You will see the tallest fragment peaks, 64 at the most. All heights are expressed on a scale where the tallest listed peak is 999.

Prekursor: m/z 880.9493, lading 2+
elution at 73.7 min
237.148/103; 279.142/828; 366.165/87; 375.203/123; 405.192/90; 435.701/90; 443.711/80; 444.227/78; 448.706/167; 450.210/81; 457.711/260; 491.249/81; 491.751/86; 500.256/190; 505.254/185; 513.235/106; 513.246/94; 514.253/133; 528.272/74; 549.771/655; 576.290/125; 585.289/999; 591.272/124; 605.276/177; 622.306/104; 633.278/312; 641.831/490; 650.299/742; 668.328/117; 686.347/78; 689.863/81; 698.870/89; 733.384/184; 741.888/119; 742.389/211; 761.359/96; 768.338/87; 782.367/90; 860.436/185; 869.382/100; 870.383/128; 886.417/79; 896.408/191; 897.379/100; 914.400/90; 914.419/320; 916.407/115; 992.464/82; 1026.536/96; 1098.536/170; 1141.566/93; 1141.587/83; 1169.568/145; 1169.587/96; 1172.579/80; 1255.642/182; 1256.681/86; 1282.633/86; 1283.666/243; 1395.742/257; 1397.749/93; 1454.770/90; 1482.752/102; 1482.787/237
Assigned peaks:
- 366.165: y3+
- 513.246: b5+
- 650.299: b6+
- 914.419: b8+
- 457.711: b8++
- 514.253: b9++
- 1098.536: b10+
- 549.771: b10++
- 1169.568: b11+
- 585.289: b11++
- 1282.633: b12+
- 641.831: b12++
- 1395.742: b13+
- 1482.787: b14+
- 741.888: b14++
- 633.278: b6-NH3+
- 896.408: b8-H2O+
- 897.379: b8-NH3+
- 448.706: b8-H2O++
- 505.254: b9-H2O++
- 576.290: b11-H2O++
- 689.863: b13-NH3++
- 733.384: b14-NH3++
- 622.306: a6+
- 886.417: a8+
- 1454.770: a14+
- 742.389: b14++ M+1
Possible sequences:
  DSGPRHYTIAALLSPY (confidence 0.99)
Intensity explained: 58%
Backbone bonds with an ion: 9 of 15
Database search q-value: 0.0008
Observed mass: 1759.884 Da
Order taken from the database: D1-R5, Y7-T8, P15-Y16

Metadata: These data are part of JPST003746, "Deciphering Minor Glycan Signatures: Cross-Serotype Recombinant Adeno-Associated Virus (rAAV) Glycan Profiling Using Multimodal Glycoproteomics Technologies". Proteolysis was carried out with Asp-N. MS used: timsTOF fleX MALDI-2.